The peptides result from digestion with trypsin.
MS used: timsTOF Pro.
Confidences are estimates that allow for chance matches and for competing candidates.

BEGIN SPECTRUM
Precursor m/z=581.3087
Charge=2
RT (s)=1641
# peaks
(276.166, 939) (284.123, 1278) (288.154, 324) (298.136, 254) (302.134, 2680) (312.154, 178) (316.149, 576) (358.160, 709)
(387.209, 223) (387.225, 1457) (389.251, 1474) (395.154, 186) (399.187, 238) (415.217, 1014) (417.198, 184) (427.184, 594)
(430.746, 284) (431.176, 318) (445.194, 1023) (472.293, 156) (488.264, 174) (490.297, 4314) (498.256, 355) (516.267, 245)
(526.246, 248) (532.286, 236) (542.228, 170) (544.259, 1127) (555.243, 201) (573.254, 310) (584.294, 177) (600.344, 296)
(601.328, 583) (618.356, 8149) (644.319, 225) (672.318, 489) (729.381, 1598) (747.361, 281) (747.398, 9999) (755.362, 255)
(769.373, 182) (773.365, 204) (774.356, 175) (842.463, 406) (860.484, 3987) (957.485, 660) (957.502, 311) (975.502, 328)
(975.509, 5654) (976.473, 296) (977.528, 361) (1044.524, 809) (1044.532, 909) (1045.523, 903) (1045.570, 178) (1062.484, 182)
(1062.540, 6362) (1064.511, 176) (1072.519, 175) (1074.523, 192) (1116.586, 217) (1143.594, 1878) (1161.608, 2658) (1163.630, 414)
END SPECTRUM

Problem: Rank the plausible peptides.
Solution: VSDLEQTLTR (99%)

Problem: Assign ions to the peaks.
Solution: 747.40 y6, 618.36 y5, 1062.54 y9, 975.51 y8, 490.30 y4, 860.48 y7, 302.13 b3, 1161.61 precursor, 729.38 y6-H2O, 389.25 y3, 387.23 a4, 284.12 b3-H2O, 544.26 b5, 445.19 int SDLE, 415.22 b4, 276.17 y2, 1044.53 y9-H2O, 1045.52 y9-NH3, 358.16 int DLE, 601.33 y5-NH3, 316.15 int SDL, 672.32 b6, 842.46 y7-H2O, 957.50 y8-H2O, 600.34 y5-H2O, 430.75 y7^2, 755.36 b7-H2O, 526.25 b5-H2O, 516.27 a5, 644.32 a6, 773.37 b7

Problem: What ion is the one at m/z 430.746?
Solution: The peak at m/z 430.746 is the ion y7^2, which here means the last 7 residues (LEQTLTR), charge 2+.

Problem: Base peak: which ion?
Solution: The ion at m/z 747.398 is y6, corresponding to the last 6 residues (EQTLTR), charge 1+.